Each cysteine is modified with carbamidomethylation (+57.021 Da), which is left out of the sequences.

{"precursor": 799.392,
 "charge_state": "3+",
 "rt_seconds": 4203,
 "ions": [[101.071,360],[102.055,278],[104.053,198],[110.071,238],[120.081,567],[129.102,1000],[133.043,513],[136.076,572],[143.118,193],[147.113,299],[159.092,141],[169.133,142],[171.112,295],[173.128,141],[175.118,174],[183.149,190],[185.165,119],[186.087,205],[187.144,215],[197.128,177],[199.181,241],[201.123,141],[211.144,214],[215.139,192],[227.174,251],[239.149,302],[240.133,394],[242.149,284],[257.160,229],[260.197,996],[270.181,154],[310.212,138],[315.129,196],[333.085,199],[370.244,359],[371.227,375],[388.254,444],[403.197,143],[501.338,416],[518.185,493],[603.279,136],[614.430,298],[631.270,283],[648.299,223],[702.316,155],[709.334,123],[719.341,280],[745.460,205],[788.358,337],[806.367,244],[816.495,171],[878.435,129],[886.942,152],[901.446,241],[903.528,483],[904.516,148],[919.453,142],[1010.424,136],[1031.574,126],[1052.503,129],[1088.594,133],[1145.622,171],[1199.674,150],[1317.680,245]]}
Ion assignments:
260.197: y(2)
388.254: y(3)
501.338: y(4)
614.430: y(5)
745.460: y(6)
816.495: y(7)
903.528: y(8)
1031.574: y(10)
1088.594: y(11)
1145.622: y(12)
1317.680: y(14)
186.087: b(2)
315.129: b(3)
648.299: b(6)
719.341: b(7)
806.367: b(8)
919.453: b(9)
370.244: y(3)-H2O
371.227: y(3)-NH3
518.185: b(5)-NH3
631.270: b(6)-NH3
702.316: b(7)-NH3
788.358: b(8)-H2O
901.446: b(9)-H2O
101.071: a(1)
143.118: int GL-CO
171.112: int GL
173.128: int SI-CO
199.181: int LI-CO
201.123: int SI
227.174: int LI
242.149: int IQ
257.160: int QK
333.085: int CN[+0.9840]G
403.197: int SAML
102.055: immonium E
104.053: immonium M
133.043: immonium C(cam)
136.076: immonium Y
Ranked matches:
#1 QGEYGLASICN[+0.9840]GGGGASAMLIQKL | very strong
Formula: C101H166N28O35S2; Calculated mass: 2395.1512 Da; Backbone bonds with an ion: 17 of 23; Source protein: Acetyl-CoA acetyltransferase, mitochondrial (ACAT1, P24752); Taxon: Homo sapiens; Order not fixed by the main ion series: Q1-G2, Y4-L6, N11-G12, G15-A16, K23-L24

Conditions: Source species: Homo sapiens. The sample: material: ejaculated spermatozoa. Method used for fragmentation: HCD.